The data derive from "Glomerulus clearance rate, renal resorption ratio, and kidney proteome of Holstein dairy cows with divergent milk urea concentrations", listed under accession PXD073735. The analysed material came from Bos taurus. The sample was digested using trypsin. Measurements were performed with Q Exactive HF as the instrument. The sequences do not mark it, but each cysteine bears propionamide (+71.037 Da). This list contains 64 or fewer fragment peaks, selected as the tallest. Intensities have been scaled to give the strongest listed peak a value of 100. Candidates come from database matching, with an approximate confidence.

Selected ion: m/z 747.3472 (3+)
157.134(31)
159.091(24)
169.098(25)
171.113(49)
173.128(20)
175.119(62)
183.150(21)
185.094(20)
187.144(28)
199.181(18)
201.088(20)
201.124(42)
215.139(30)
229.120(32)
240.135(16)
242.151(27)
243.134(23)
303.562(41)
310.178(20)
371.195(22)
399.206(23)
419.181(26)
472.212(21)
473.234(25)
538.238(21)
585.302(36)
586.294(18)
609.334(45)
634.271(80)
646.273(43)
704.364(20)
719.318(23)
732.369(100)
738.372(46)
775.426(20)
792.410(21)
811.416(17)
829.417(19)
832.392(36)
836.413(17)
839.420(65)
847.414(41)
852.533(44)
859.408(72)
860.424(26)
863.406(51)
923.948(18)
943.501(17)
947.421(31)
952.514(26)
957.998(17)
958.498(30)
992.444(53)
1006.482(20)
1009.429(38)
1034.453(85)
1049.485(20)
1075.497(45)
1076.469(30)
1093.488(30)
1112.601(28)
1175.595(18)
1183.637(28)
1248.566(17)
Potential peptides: {"AREDIFMETLSDIMDYYK": "99%"}
Molecular formula: C99H150N22O33S2 | Intensity explained: 30% | Precursor neutral mass: 2239.020 Da | Order taken from the database: A1-D4, M14-D15, Y17-K18
Fragment assignments: y2 = 310.178, b4 = 472.212, y3 = 473.234, b9-H2O++ = 538.238, b5 = 585.302, y5 = 719.318, b6 = 732.369, y6 = 832.392, b7 = 863.406, y7 = 947.421, b8 = 992.444, y8 = 1034.453, b9-H2O = 1075.497, b9-NH3 = 1076.469, b9 = 1093.488, y10 = 1248.566